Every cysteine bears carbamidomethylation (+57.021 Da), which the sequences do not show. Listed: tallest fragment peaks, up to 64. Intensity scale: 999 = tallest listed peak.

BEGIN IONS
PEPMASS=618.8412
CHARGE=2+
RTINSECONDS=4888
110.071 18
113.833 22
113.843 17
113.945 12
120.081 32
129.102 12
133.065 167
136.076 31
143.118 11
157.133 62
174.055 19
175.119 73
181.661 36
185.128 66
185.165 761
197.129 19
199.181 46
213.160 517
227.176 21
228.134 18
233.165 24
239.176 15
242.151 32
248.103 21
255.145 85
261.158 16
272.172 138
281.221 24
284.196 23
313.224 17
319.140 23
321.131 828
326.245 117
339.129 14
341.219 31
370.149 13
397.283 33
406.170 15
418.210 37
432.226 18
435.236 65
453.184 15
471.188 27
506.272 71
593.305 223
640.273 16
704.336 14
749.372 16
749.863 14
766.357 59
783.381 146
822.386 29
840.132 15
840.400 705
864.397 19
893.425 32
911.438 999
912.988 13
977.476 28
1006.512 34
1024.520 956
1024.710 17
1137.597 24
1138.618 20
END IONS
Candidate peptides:
  VIIAGW[+3.9949]SAYPR (prob. 90%)
Mods: oxidation to kynurenine on W6
Molecular formula: C58H89N15O15
Monoisotopic mass: 1235.6663 Da
Error: +1.3 ppm
Explained intensity: 77%
Measured neutral mass: 1235.668 Da
Residues the ladder does not order: none
Peak annotations:
y1: 175.12
y2: 272.17
y3: 435.24
y4: 506.27
y5: 593.31
y6: 783.38
y7: 840.40
y8: 911.44
y9: 1024.52
y10: 1137.60
b2: 213.16
b3: 326.25
b4: 397.28
y2-NH3: 255.15
y3-NH3: 418.21
y6-NH3: 766.36
y7-H2O: 822.39
y8-H2O: 893.43
y9-H2O: 1006.51
a2: 185.17
int IA-CO: 157.13
int IA: 185.13
int II-CO: 199.18
int II: 227.18
int IAG: 242.15
int GW[+3.9949]: 248.10
int AGW[+3.9949]: 319.14
int AGW[+3.9949]S: 406.17
int IAGW[+3.9949]: 432.23
Y immonium: 136.08

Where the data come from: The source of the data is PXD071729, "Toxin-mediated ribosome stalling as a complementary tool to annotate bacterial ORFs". The sample was obtained from Mycobacterium tuberculosis H37Rv. Enzyme: trypsin. Source instrument: Orbitrap Eclipse.